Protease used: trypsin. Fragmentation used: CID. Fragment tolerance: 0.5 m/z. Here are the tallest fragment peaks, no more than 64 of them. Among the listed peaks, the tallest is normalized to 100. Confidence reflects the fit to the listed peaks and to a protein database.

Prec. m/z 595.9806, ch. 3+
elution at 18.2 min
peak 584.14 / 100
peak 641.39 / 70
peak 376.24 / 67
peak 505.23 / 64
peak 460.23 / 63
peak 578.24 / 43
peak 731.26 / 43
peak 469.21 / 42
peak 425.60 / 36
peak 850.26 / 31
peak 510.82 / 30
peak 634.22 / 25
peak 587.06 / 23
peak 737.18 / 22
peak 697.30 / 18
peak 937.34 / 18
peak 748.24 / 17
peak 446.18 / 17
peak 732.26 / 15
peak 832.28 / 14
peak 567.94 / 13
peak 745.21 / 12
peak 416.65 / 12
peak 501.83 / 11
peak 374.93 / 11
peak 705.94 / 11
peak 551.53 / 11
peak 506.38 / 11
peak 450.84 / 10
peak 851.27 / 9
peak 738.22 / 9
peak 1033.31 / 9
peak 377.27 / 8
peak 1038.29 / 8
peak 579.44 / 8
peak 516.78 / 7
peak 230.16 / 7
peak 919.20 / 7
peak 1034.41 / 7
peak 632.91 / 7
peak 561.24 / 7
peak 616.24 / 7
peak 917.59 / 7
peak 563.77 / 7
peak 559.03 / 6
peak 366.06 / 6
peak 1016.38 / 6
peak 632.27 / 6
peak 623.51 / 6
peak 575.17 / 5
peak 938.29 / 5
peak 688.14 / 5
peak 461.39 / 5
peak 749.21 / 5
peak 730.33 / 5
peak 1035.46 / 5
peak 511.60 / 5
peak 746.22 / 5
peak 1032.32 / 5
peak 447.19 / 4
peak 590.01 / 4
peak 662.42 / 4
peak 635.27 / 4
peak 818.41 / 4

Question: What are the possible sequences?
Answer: [TMT6plex]-YESQLSTNEEK[TMT6plex], firm

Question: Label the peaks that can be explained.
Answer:
mz,ion
376.24,y1
505.23,y2
634.22,y3
748.24,y4
697.30,y10++
737.18,b4
850.26,b5
937.34,b6
1038.29,b7
641.39,b9++
705.94,b10++
616.24,y3-H2O
730.33,y4-H2O
731.26,y4-NH3
510.82,b7-H2O++
567.94,b8-H2O++
425.60,b5++ or y5++
469.21,b6++ or y6++
832.28,b5-H2O or y5-NH3
377.27,y1 M+1
506.38,y2 M+1
635.27,y3 M+1
732.26,y4-NH3 M+1
738.22,b4 M+1
749.21,y4 M+1
851.27,b5 M+1
938.29,b6 M+1

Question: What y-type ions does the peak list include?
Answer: y1, y2, y3, y4 and y10.

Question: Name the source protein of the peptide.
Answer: Zinc transporter ZIP6 (SLC39A6, Q13433), residues 473 to 483.

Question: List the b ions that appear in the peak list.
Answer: b4, b5, b6, b7, b9 and b10.

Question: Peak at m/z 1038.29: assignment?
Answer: Ion: b7. m/z: 1038.29. Corresponds to the first 7 residues (YESQLST), charge 1+.